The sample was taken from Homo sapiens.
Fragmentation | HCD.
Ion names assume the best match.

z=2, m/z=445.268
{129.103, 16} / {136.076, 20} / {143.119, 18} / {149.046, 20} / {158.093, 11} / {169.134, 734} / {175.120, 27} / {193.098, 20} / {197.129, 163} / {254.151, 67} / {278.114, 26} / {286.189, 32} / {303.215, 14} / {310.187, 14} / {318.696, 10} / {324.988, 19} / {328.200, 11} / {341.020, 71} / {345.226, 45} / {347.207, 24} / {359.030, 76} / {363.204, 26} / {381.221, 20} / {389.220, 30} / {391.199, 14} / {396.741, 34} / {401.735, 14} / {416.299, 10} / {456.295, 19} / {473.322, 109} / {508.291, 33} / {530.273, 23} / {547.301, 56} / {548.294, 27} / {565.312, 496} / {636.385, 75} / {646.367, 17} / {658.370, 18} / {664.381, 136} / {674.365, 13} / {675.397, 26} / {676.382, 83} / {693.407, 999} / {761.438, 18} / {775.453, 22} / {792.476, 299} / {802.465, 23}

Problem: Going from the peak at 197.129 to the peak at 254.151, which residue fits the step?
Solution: Peak-to-peak difference 57.022; matches glycine (G), residue mass 57.021.

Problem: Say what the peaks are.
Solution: 129.103 = y1-H2O; 136.076 = imm Y; 169.134 = a2; 197.129 = b2; 254.151 = b3; 278.114 = GYG internal; 286.189 = y2-NH3; 303.215 = y2; 318.696 = y5^2; 347.207 = y6^2; 391.199 = GYGI internal; 396.741 = y7^2; 416.299 = y3; 456.295 = y4-NH3; 473.322 = y4; 636.385 = y5; 676.382 = y6-NH3; 693.407 = y6; 775.453 = y7-NH3; 792.476 = y7

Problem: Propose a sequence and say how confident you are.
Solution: PVGYGIRK, 0.99

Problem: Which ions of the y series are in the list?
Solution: y2, y3, y4, y5, y6 and y7.

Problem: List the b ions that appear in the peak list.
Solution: b2 and b3.

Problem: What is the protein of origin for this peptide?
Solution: Elongation factor 1-delta (EEF1D, P29692), residues 235 to 242.

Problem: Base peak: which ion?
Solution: m/z 693.407 is assigned as y6, that is, the last 6 residues (GYGIRK), charge 1+.